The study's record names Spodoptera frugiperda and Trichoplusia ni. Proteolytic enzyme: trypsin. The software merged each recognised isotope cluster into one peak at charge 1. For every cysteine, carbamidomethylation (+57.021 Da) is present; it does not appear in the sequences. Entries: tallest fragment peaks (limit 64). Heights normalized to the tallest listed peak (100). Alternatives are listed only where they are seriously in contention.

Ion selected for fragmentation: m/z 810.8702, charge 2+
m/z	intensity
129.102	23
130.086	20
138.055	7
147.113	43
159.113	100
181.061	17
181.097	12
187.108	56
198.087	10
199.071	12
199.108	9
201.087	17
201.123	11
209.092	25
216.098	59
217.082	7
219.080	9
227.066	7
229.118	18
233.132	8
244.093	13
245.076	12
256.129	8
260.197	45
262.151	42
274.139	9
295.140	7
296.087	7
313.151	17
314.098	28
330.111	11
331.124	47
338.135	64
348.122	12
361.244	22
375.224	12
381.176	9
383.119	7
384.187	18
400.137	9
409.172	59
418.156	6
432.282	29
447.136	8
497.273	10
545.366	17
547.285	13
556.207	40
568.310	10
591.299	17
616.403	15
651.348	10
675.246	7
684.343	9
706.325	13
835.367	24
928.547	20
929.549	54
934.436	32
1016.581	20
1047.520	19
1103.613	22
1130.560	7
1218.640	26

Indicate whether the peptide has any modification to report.
Yes, oxidation on M5.

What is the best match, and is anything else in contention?
EPEAM(+15.99)IVEDSEDIK
Assignment confidence: very high

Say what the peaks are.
{"129.102": "y1-H2O", "130.086": "y1-NH3", "147.113": "y1", "199.108": "a2", "209.092": "b2-H2O", "260.197": "y2", "330.111": "EAM(+15.99)-H2O internal", "338.135": "b3-H2O", "348.122": "EAM(+15.99) internal", "375.224": "y3", "409.172": "b4-H2O", "447.136": "DSED internal", "556.207": "b5-H2O", "591.299": "y5", "706.325": "y6", "835.367": "y7", "934.436": "y8", "1047.520": "y9", "1130.560": "y10-CH4SO"}